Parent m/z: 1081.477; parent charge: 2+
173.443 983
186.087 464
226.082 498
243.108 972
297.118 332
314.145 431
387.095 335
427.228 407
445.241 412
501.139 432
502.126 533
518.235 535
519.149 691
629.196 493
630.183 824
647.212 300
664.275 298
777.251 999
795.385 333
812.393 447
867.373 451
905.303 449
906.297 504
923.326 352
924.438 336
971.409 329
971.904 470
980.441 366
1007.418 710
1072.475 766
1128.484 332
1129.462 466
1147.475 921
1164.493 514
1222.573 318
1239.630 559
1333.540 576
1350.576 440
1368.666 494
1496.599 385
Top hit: QNC[Carboxymethyl]DQFEKLGEYGFQNAL
P(correct): 0.90
Runners-up: none close
Chemical formula: C94H136N24O33S | Monoisotopic mass: 2160.9422 Da | Backbone bonds with an ion: 8 of 17 | Protein match: Albumin (ALB, P02769) | Protein positions: 413-430 | Residues the ladder does not order: Q1-N2, C3-D4, K8-L9, G10-E11, Y12-F14, Q15-L18
Ions assigned:
* 445.24 = y4
* 812.39 = y7
* 1239.63 = y11
* 1368.67 = y12
* 243.11 = b2
* 519.15 = b4
* 647.21 = b5
* 923.33 = b7
* 1164.49 = b9
* 1350.58 = b11
* 427.23 = y4-H2O
* 980.44 = y9-H2O
* 226.08 = b2-NH3
* 387.10 = b3-NH3
* 501.14 = b4-H2O
* 502.13 = b4-NH3
* 629.20 = b5-H2O
* 630.18 = b5-NH3
* 777.25 = b6-NH3
* 905.30 = b7-H2O
* 906.30 = b7-NH3
* 1147.48 = b9-NH3
* 1333.54 = b11-NH3
* 1496.60 = b12-NH3
* 971.41 = b16-H2O++
* 971.90 = b16-NH3++
* 1007.42 = b17-NH3++
* 1072.48 = parent-H2O++
* 186.09 = int(NA)
* 314.15 = int(QNA)

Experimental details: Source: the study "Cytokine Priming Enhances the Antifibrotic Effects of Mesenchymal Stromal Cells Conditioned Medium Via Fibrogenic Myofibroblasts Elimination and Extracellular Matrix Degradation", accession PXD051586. The specimen is from Homo sapiens. Enzyme used for proteolysis: trypsin. Tandem mass spectra were obtained on Orbitrap Fusion.